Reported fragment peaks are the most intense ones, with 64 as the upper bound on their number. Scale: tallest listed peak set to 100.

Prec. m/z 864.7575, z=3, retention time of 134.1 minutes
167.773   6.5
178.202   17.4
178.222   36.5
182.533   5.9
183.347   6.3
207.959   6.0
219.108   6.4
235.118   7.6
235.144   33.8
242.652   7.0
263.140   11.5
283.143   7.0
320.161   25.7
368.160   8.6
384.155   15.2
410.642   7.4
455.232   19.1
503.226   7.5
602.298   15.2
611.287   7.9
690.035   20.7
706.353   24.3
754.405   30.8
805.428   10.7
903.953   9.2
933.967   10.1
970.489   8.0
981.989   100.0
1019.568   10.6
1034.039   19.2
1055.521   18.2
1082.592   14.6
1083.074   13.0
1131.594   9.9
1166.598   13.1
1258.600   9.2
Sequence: VYGYFPPNSQSWFTIVGDKAMGK, probability 90%
Calculated monoisotopic mass: 2591.2519 Da
Mass error: -0.5 ppm
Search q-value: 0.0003
Precursor neutral mass: 2591.251 Da
Order not fixed by the main ion series: V1-Y2, P6-F13, T14-I15, G17-K23
Fragment assignments: 235.144 = a2 | 263.140 = b2 | 320.161 = b3 | 368.160 = GYF internal | 384.155 = YGY internal | 706.353 = y7 | 805.428 = y8 | 981.989 = y18^2 | 1019.568 = y10 | 1055.521 = y19^2

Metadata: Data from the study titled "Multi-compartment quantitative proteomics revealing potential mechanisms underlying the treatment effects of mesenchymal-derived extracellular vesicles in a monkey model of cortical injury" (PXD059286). Taxon: Macaca mulatta. Sample conditions: material: depleted plasma; health: cortical injury of primary motor cortex; time: 14 days after injury (before second infusion). The peptides result from digestion with trypsin. Precursors were fragmented using HCD; instrument: Orbitrap Fusion Lumos.